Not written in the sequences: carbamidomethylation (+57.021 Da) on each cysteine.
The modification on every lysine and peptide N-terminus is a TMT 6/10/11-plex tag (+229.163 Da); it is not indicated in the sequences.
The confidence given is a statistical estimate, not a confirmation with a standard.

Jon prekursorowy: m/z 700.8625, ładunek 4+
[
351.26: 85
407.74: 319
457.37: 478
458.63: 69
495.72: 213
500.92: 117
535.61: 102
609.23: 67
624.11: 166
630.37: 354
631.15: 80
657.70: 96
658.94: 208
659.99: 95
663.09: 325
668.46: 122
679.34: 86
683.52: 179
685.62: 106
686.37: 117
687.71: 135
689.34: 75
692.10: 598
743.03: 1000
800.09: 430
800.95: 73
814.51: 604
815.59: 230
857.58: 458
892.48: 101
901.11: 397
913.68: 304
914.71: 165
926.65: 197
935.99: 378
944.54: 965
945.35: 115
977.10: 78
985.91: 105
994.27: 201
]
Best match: VVSWLVSSDNPQPEMAPPVHEPR (90%)
PTMs: only the fixed ones
Formula: C122[13C]4H195N32[15N]O37S
Monoisotopic mass: 2799.4217 Da
Error: -0.3 ppm
Intensity explained: 59%
Backbone bonds with an ion: 7 of 22
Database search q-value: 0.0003
Protein's organism: Homo sapiens
Precursor neutral mass: 2799.421 Da
Assignments: 743.03: y(13)++, 944.54: y(17)++, 814.51: b(5), 857.58: y(15)++, 800.09: y(14)++, 901.11: y(16)++, 630.37: y(11)++, 663.09: y(18)+++, 913.68: b(6), 815.59: b(5) isotope, 495.72: y(13)+++, 994.27: y(18)++, 683.52: b(4)-H2O, 914.71: b(6) isotope, 500.92: b(7)++

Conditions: organism=Homo sapiens. Sample conditions: fraction: 17. Cleaved with trypsin. The instrument in this experiment was Orbitrap Fusion Lumos; ions were fragmented by CID. Expect fragment mass errors of up to 0.5 m/z.